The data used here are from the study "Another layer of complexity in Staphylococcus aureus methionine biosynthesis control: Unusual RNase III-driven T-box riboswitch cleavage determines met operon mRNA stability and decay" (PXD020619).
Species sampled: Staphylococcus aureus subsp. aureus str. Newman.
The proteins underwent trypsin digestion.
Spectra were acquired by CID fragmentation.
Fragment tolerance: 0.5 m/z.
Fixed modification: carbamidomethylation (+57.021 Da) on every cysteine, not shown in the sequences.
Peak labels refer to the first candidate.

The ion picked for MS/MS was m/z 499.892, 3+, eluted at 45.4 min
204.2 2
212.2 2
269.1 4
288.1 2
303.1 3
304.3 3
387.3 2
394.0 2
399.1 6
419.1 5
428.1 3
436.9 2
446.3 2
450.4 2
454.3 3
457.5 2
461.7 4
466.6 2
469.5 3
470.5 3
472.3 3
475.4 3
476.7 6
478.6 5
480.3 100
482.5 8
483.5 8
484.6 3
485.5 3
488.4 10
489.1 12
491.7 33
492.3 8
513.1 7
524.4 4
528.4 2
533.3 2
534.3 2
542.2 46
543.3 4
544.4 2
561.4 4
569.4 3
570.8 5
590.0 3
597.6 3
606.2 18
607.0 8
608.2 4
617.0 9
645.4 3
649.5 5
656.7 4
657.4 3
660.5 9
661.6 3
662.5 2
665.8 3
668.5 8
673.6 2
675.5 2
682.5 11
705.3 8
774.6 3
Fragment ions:
- y3 +DER, 419.1
- y10^2+, 606.2
- b2 +WT, 288.1
What it could be:
* WTADSKFENDER (very likely)
Elemental formula: C64H92N18O24
Calculated monoisotopic mass: 1496.6532 Da
Explained intensity: 6%
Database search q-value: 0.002
Source protein: site-specific DNA-methyltransferase (adenine-specific) (hsdM, A0A0H3K971)
Organism: Staphylococcus aureus
Neutral mass: 1496.654 Da
Order not fixed by the main ion series: W1-T2, A3-N9, D10-R12